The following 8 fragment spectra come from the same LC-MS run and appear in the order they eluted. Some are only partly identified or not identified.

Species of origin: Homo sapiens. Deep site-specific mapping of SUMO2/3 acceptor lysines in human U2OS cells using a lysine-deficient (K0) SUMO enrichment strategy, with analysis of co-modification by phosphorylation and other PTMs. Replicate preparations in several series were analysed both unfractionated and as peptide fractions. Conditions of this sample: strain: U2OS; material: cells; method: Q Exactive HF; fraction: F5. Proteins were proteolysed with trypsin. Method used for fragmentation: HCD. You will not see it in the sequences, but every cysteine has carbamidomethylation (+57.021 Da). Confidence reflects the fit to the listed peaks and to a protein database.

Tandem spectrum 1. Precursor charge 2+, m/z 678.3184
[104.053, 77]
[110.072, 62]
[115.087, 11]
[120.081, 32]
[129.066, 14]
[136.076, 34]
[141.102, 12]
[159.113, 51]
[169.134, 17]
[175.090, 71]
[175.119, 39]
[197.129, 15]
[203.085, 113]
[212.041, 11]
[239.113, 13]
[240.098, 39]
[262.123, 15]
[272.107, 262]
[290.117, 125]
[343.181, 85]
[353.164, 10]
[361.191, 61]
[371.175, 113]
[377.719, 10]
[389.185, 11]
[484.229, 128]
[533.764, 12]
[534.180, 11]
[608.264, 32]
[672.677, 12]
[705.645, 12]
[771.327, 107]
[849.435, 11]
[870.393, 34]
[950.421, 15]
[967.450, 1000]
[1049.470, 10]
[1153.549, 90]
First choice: MASVPVYCLCR (high, 99%)
Formula: C57H94N16O16S3
Precursor error: +2.0 ppm
Intensity explained: 85%
Measured neutral mass: 1354.622 Da
Fragment ions: [(967.450, "y_7"), (272.107, "b_3-H2O"), (484.229, "y_7++"), (290.117, "b_3"), (371.175, "b_4-H2O"), (203.085, "b_2"), (771.327, "y_5"), (1153.549, "y_9"), (104.053, "imm M"), (175.090, "a_2"), (361.191, "a_4"), (175.119, "y_1"), (870.393, "y_6"), (136.076, "imm Y"), (608.264, "y_4"), (169.134, "internal VP-CO"), (197.129, "internal VP"), (262.123, "a_3"), (950.421, "y_7-NH3"), (533.764, "y_8++"), (389.185, "b_4")]

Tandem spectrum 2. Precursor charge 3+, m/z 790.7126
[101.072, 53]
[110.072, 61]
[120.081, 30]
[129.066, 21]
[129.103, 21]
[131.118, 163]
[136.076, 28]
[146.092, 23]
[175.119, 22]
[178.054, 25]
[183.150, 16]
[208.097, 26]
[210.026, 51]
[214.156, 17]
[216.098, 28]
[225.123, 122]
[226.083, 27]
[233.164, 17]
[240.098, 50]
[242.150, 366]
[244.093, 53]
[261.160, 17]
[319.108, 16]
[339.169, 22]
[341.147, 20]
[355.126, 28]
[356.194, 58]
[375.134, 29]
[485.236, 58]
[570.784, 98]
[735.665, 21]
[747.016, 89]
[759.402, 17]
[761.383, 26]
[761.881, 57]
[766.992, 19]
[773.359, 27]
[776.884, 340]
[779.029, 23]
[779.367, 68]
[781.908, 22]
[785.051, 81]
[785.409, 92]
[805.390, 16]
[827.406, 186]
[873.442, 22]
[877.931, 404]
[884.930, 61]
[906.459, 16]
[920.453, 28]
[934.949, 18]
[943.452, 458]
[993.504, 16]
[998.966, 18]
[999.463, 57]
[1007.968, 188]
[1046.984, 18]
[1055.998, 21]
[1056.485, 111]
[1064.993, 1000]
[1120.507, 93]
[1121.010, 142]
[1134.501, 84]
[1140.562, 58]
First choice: LQNEMTTPSLDYSMPAPYRR (fairly high, 90%)
Formula: C102H160N28O33S2
Precursor error: +0.7 ppm
Intensity explained: 75%
Measured neutral mass: 2369.116 Da
Fragment ions: [(1064.993, "y_18++"), (943.452, "y_16++"), (877.931, "y_15++"), (242.150, "b_2"), (776.884, "y_13++"), (1007.968, "y_17++"), (827.406, "y_14++"), (1121.010, "y_19-NH3++ M+1"), (225.123, "b_2-NH3"), (1056.485, "y_18-NH3++"), (570.784, "y_9++"), (1120.507, "y_19-NH3++"), (356.194, "b_3"), (485.236, "b_4"), (1140.562, "y_9"), (999.463, "y_17-NH3++"), (101.072, "imm Q"), (244.093, "internal NE"), (375.134, "internal NEM"), (136.076, "imm Y"), (216.098, "internal NE-CO"), (226.083, "internal NE-H2O"), (175.119, "y_1"), (873.442, "y_7-NH3"), (339.169, "b_3-NH3"), (1055.998, "y_18-H2O++"), (998.966, "y_17-H2O++"), (214.156, "a_2")]

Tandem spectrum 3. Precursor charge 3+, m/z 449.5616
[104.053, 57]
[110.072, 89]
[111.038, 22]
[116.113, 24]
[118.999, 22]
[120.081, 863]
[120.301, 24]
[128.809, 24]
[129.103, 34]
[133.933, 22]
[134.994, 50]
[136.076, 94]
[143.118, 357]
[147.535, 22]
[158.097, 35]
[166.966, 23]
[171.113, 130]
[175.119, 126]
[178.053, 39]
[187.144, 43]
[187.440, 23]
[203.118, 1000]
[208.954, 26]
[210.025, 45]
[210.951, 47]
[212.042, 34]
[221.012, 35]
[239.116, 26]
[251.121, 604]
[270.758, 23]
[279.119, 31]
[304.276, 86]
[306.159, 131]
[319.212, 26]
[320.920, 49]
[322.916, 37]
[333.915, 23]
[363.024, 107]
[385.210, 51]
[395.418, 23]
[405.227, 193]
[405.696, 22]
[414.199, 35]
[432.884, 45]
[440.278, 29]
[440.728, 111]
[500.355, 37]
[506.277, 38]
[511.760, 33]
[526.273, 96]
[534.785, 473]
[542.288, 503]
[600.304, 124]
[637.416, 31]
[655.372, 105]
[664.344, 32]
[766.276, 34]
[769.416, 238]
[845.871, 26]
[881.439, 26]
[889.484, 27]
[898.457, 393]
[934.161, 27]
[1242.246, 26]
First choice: FMGIENIHVMR (high, 99%)
Formula: C59H95N17O15S2
Precursor error: -0.4 ppm
Intensity explained: 80%
Measured neutral mass: 1345.663 Da
Fragment ions: [(203.118, "y_3++"), (120.081, "imm F"), (251.121, "a_2"), (542.288, "y_4"), (534.785, "y_9++"), (898.457, "y_7"), (143.118, "internal GI-CO"), (769.416, "y_6"), (405.227, "y_3"), (306.159, "y_2"), (171.113, "internal GI"), (175.119, "y_1"), (600.304, "y_10++"), (440.728, "y_7-H2O++"), (655.372, "y_5"), (526.273, "y_9-NH3++"), (110.072, "imm H"), (104.053, "imm M"), (385.210, "y_6++"), (506.277, "y_8++"), (414.199, "internal GIEN"), (279.119, "b_2"), (881.439, "y_7-NH3")]

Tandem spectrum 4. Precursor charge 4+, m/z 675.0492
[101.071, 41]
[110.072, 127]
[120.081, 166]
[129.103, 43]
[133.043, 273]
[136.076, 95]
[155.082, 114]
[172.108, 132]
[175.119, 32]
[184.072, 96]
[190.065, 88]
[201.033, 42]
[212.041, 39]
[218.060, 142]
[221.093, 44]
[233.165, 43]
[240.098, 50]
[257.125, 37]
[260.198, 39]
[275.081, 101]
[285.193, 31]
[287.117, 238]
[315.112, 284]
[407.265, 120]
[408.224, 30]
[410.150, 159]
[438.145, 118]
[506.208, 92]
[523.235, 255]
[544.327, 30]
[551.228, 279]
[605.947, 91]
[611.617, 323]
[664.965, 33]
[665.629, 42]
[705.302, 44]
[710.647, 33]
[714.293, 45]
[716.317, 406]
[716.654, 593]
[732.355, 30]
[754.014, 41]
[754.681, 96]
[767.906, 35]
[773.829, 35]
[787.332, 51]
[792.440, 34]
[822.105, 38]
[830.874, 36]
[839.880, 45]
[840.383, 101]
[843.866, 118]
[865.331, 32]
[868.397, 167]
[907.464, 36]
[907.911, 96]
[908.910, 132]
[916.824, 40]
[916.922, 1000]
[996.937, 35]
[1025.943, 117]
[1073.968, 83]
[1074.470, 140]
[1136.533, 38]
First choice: GCGYLPGCPGSNGFHN[+0.9840]NDTFHFLK (low, 40%); GCGYLPGCPGSNGFHNN[+0.9840]DTFHFLK (very low, 35%); GCGYLPGCPGSN[+0.9840]GFHNNDTFHFLK (very low, 25%)
Localization is not certain.
Measured neutral mass: 2696.168 Da
Fragment ions (best match): [(916.922, "y_16++"), (716.654, "y_19+++ M+1"), (716.317, "y_19+++"), (611.617, "y_16+++"), (315.112, "internal PGC"), (551.228, "b_5"), (133.043, "imm C(cam)"), (523.235, "a_5"), (868.397, "y_15++"), (120.081, "imm F"), (410.150, "a_4"), (218.060, "b_2"), (1074.470, "y_19++ M+1"), (110.072, "imm H"), (407.265, "y_3"), (438.145, "b_4"), (155.082, "internal PG"), (275.081, "b_3"), (907.911, "y_16-H2O++"), (136.076, "imm Y"), (190.065, "a_2"), (1073.968, "y_19++"), (839.880, "y_14++"), (221.093, "internal GY"), (705.302, "b_7"), (129.103, "y_1-H2O"), (754.014, "y_20+++"), (260.198, "y_2"), (1136.533, "y_9"), (907.464, "y_7"), (830.874, "y_14-H2O++"), (996.937, "y_17++"), (792.440, "y_6"), (664.965, "y_17+++"), (865.331, "b_8"), (544.327, "y_4")]

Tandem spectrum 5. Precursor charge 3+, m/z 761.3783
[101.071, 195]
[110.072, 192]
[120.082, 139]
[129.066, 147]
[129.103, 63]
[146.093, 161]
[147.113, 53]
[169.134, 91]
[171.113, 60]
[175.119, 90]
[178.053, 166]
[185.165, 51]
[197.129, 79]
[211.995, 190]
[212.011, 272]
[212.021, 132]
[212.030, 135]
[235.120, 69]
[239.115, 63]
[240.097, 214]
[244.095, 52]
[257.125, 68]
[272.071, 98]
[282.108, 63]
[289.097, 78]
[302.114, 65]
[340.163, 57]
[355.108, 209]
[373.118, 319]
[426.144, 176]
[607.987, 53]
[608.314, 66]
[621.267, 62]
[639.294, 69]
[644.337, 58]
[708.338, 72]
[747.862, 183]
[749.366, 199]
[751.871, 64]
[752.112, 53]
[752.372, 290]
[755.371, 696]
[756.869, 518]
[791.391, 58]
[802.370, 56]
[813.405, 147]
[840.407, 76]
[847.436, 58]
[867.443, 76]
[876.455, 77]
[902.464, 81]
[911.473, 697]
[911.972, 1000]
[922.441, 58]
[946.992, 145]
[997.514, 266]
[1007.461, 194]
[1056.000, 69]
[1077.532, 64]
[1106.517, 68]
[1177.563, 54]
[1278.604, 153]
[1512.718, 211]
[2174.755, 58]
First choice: QCTAPVLPHTAVCLLCGEAGK (high, 99%)
Formula: C96H160N28O30S3
Precursor error: +5.0 ppm
Intensity explained: 67%
Measured neutral mass: 2281.113 Da
Fragment ions: [(911.972, "y_17++ M+1"), (911.473, "y_17++"), (755.371, "precursor-H2O+++"), (756.869, "y_14++"), (373.118, "b_3-NH3"), (752.372, "b_7-H2O"), (997.514, "y_19++"), (1512.718, "y_14"), (101.071, "a_1"), (1007.461, "y_9"), (110.072, "imm H"), (747.862, "y_14-H2O++"), (1278.604, "y_12"), (129.066, "internal AG"), (813.405, "y_15++"), (946.992, "y_18++"), (272.071, "b_2-NH3"), (169.134, "internal PV-CO"), (902.464, "y_17-H2O++"), (197.129, "internal PV"), (289.097, "b_2"), (867.443, "b_8"), (708.338, "y_13++"), (235.120, "internal PH"), (639.294, "b_6-H2O"), (1077.532, "y_20++"), (129.103, "y_1-H2O"), (239.115, "internal HT"), (621.267, "y_6"), (171.113, "internal AV"), (847.436, "y_8"), (1177.563, "y_11"), (147.113, "y_1")]

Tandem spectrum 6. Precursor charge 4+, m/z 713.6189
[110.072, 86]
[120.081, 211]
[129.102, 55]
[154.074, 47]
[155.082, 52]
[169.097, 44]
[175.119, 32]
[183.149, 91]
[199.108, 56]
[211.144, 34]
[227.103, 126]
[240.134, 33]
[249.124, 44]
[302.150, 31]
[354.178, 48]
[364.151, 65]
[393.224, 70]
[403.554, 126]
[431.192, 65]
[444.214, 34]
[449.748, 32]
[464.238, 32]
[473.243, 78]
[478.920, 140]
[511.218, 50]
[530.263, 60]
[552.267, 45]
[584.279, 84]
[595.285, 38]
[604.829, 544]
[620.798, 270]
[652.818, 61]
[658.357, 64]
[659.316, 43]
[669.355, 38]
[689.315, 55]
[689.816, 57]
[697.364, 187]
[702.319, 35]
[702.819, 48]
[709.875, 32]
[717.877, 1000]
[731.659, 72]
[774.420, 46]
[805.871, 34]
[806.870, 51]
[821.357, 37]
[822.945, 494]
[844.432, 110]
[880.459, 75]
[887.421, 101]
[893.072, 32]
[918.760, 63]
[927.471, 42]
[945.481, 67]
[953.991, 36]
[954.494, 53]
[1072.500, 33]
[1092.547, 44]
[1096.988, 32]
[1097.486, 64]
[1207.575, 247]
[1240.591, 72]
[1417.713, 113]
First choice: RGSGPEIFTFDPLPEPAAAPAGRPSASR (fairly high, 90%)
Formula: C126H195N37O39
Precursor error: +1.8 ppm
Intensity explained: 72%
Measured neutral mass: 2850.446 Da
Fragment ions: [(717.877, "y_15++"), (604.829, "y_13++"), (822.945, "y_17++"), (1207.575, "b_11"), (120.081, "imm F"), (697.364, "b_7"), (478.920, "y_15+++"), (227.103, "internal PE"), (403.554, "y_13+++"), (1417.713, "b_13"), (844.432, "b_8"), (183.149, "internal PL-CO"), (584.279, "b_6"), (473.243, "b_9++"), (880.459, "y_18++"), (945.481, "b_9"), (364.151, "internal TFD"), (652.818, "b_12++"), (199.108, "internal PE-CO"), (954.494, "y_19++ M+1"), (155.082, "internal GP"), (511.218, "internal FTFD"), (774.420, "y_16++"), (1092.547, "b_10"), (249.124, "internal FT"), (169.097, "internal PA"), (927.471, "b_9-H2O"), (595.285, "b_11-H2O++"), (669.355, "y_14++"), (953.991, "y_19++"), (211.144, "internal PL"), (240.134, "internal PAA"), (449.748, "y_9++"), (175.119, "y_1"), (464.238, "b_9-H2O++")]

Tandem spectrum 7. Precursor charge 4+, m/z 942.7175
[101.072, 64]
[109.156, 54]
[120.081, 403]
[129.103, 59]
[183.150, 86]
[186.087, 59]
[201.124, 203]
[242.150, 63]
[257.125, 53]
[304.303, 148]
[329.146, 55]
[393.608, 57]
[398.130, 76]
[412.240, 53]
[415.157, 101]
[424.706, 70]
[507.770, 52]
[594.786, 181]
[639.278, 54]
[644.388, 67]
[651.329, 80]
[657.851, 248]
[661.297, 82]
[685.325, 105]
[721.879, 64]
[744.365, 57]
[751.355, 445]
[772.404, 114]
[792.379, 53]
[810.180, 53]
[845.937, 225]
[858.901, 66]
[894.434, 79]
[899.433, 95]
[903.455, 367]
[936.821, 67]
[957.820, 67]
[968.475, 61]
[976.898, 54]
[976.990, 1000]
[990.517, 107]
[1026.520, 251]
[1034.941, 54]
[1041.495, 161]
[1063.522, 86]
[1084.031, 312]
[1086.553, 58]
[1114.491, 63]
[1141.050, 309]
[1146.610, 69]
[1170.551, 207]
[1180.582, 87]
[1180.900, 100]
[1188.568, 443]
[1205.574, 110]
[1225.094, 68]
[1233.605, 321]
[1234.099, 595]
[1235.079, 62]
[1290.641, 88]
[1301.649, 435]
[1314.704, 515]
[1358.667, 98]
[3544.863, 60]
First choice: EVDANRPSTAFLGQNDVFDFTQPAGVSGMAFPRPK via the M+1 peak (medium, 65%); EVDANRPSTAFLGQ[+0.9840]NDVFDFTQPAGVSGMAFPRPK (very low, 20%)
Either deamidation, or the instrument picked a heavier isotope.
Measured neutral mass: 3766.841 Da (M+1 peak)
Fragment ions (best match): [(976.990, "y_18++"), (1234.099, "y_23++ M+1"), (1314.704, "y_13"), (1188.568, "b_11"), (1301.649, "b_12"), (120.081, "imm F"), (903.455, "y_17++"), (1233.605, "y_23++"), (1084.031, "y_20++"), (1141.050, "y_21++"), (1026.520, "y_19++"), (657.851, "y_13++"), (845.937, "y_16++"), (1170.551, "b_11-H2O"), (201.124, "a_2"), (594.786, "b_11++"), (1041.495, "b_10"), (772.404, "y_15++"), (990.517, "y_9"), (685.325, "b_6"), (415.157, "internal GQND"), (1358.667, "b_13"), (899.433, "b_17-NH3++"), (651.329, "b_12++"), (1146.610, "y_11"), (1225.094, "y_23-NH3++"), (644.388, "y_5"), (101.072, "imm Q"), (721.879, "y_14++"), (968.475, "y_18-NH3++"), (186.087, "internal AN"), (129.103, "y_1-H2O"), (329.146, "internal NDV"), (792.379, "b_15-NH3++")]

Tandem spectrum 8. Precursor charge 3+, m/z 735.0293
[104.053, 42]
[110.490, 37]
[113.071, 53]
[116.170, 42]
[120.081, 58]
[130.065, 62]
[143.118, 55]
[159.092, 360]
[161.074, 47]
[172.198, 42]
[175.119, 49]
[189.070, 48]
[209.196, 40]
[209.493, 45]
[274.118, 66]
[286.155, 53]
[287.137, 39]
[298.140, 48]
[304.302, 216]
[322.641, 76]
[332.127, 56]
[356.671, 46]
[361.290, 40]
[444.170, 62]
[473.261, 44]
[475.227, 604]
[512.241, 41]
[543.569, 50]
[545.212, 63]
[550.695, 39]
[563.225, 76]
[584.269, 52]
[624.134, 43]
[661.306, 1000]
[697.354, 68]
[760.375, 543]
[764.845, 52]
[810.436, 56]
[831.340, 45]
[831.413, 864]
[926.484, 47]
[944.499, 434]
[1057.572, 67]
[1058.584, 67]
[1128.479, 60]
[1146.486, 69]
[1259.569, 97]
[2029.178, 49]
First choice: GMSWTPAETNALIAVWGNER (fairly high, 90%)
Formula: C97H147N27O30S
Precursor error: +6.0 ppm
Intensity explained: 78%
Measured neutral mass: 2202.066 Da
Fragment ions: [(661.306, "y_5"), (831.413, "y_7"), (475.227, "y_4"), (760.375, "y_6"), (944.499, "y_8"), (159.092, "imm W"), (1259.569, "b_12"), (322.641, "y_5-NH3++"), (563.225, "b_5"), (1146.486, "b_11"), (1057.572, "y_9"), (1058.584, "y_9 M+1"), (274.118, "internal SW"), (444.170, "b_4-H2O"), (1128.479, "b_11-H2O"), (286.155, "y_2-H2O"), (584.269, "internal PAETNA"), (175.119, "y_1"), (298.140, "internal PAE"), (189.070, "b_2"), (926.484, "y_8-H2O"), (161.074, "a_2"), (104.053, "imm M"), (287.137, "y_2-NH3")]